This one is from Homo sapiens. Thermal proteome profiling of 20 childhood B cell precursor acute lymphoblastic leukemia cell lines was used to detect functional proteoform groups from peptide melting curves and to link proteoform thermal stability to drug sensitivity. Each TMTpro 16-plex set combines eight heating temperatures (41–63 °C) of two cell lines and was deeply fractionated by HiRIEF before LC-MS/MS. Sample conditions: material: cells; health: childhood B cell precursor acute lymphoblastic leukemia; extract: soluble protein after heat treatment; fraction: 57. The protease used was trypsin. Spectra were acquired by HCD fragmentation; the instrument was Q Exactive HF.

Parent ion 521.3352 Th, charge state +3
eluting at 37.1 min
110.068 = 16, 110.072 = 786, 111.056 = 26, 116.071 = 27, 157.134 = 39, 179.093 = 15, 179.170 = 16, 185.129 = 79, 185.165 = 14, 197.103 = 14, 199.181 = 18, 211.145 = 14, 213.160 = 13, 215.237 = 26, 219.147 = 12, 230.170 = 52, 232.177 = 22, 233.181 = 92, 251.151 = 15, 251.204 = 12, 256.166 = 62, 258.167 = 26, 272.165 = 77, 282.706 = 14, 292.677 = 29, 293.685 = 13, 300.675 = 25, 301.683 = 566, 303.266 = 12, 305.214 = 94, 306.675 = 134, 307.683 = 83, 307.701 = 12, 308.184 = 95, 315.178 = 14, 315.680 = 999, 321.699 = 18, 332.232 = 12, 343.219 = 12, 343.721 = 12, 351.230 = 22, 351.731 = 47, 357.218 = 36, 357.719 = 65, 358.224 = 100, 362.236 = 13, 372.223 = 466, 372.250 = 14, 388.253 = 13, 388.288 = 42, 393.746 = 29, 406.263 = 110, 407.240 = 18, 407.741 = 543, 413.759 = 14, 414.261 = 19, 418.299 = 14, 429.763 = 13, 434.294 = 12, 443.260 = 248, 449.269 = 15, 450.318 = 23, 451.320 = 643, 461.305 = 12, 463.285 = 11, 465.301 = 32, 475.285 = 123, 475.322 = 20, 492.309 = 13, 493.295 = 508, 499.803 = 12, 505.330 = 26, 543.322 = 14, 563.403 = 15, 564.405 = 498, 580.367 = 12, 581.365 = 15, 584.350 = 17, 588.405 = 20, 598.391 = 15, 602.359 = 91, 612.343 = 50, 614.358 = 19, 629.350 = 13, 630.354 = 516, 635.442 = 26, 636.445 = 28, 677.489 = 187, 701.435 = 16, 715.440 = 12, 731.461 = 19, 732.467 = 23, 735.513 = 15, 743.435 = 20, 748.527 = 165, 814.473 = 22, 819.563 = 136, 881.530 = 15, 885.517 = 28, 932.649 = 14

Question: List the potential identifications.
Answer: {"[TMTpro]-TSHLAALLK[TMTpro]": "almost certain, 99%"}

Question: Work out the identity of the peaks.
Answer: 451.32 y1, 564.41 y2, 282.71 y2++, 677.49 y3, 748.53 y4, 819.56 y5, 932.65 y6, 406.26 b1, 493.30 b2, 630.35 b3, 315.68 b3++, 743.44 b4, 372.22 b4++, 814.47 b5, 407.74 b5++, 885.52 b6, 443.26 b6++, 499.80 b7++, 434.29 y1-NH3, 475.29 b2-H2O, 612.34 b3-H2O, 306.68 b3-H2O++, 465.30 a2, 602.36 a3, 715.44 a4, 157.13 internal LA-CO, 185.13 internal LA, 251.15 internal HL, 256.17 internal LAA, 110.07 imm(H), 305.21 intact tag